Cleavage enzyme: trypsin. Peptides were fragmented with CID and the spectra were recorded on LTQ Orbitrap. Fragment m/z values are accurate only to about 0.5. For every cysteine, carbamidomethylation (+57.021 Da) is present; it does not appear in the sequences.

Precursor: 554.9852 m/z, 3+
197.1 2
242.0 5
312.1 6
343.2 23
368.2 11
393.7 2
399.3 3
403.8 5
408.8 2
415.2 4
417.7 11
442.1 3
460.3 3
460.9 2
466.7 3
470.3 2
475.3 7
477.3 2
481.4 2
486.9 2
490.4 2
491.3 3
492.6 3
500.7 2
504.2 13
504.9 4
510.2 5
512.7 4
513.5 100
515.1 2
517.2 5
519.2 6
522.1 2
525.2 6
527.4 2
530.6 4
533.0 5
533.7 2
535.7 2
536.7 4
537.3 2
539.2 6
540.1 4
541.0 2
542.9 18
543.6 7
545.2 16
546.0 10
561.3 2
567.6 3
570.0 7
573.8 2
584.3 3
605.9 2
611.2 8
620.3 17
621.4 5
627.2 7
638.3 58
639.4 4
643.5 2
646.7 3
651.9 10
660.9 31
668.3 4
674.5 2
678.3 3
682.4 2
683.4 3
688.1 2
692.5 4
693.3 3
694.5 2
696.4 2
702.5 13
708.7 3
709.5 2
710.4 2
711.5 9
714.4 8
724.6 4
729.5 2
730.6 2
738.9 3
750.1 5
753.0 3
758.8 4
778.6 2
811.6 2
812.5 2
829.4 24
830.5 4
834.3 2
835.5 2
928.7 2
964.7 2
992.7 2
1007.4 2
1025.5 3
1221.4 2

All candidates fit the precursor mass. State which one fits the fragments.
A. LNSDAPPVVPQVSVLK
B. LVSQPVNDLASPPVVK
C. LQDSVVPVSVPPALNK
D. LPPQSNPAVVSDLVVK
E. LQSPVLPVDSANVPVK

E, peptide LQSPVLPVDSANVPVK. b and y ions matched: 3 for A, 7 for B, 6 for C, 3 for D and 17 for E.

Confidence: confident
Matched peaks:
343.2 → y3
714.4 → y7
829.4 → y8
415.2 → y8^2
1025.5 → y10
513.5 → y10^2
711.5 → y14^2
525.2 → b5
638.3 → b6
368.2 → b7^2
417.7 → b8^2
475.3 → b9^2
611.2 → b12^2
660.9 → b13^2
758.8 → b15^2
539.2 → y5-17
504.2 → y10-18^2
702.5 → y14-18^2
312.1 → b3-17
620.3 → b6-18
545.2 → b11-18^2
651.9 → b13-18^2
639.4 → b6 13C
830.5 → y8 13C